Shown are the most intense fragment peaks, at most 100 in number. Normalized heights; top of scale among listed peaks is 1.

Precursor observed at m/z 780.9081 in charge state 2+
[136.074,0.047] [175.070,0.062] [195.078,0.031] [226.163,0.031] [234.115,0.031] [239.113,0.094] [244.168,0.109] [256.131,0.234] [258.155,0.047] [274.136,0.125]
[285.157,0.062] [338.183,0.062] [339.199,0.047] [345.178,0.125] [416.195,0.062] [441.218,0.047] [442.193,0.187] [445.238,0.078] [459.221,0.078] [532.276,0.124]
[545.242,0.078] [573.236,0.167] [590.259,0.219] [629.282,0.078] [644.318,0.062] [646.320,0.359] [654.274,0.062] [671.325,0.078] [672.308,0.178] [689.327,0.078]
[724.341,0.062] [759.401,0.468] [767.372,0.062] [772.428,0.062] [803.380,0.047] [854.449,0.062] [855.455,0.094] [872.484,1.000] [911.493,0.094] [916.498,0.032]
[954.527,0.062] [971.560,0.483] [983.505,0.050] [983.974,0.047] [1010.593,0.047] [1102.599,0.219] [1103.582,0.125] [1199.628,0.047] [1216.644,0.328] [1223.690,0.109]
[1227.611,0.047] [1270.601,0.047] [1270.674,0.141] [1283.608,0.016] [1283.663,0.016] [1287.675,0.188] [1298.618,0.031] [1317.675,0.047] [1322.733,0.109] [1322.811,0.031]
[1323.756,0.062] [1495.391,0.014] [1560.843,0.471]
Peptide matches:
1) SSVANMVLLNSNSPK (confidence 99%)
Modifications: none; Chemical formula: C65H113N19O23S; Theoretical neutral mass: 1559.7977 Da; Precursor mass error: +2.5 ppm; Intensity explained: 69%; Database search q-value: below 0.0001
Peak annotations: [(175.070, "b(2)"), (244.168, "y(2)"), (256.131, "b(3)-H2O"), (274.136, "b(3)"), (285.157, "internal-VAN"), (345.178, "b(4)"), (416.195, "internal-VANM"), (441.218, "b(5)-H2O"), (442.193, "b(5)-NH3"), (445.238, "y(4)"), (459.221, "b(5)"), (532.276, "y(5)"), (573.236, "b(6)-NH3"), (590.259, "b(6)"), (629.282, "y(6)-NH3"), (646.320, "y(6)"), (671.325, "b(7)-H2O"), (672.308, "b(7)-NH3"), (689.327, "b(7)"), (759.401, "y(7)"), (855.455, "y(8)-NH3"), (872.484, "y(8)"), (954.527, "y(9)-NH3"), (971.560, "y(9)"), (1102.599, "y(10)"), (1199.628, "y(11)-NH3"), (1216.644, "y(11)"), (1287.675, "y(12)")]

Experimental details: Digested with trypsin. Note that the instrument was TripleTOF 6600+.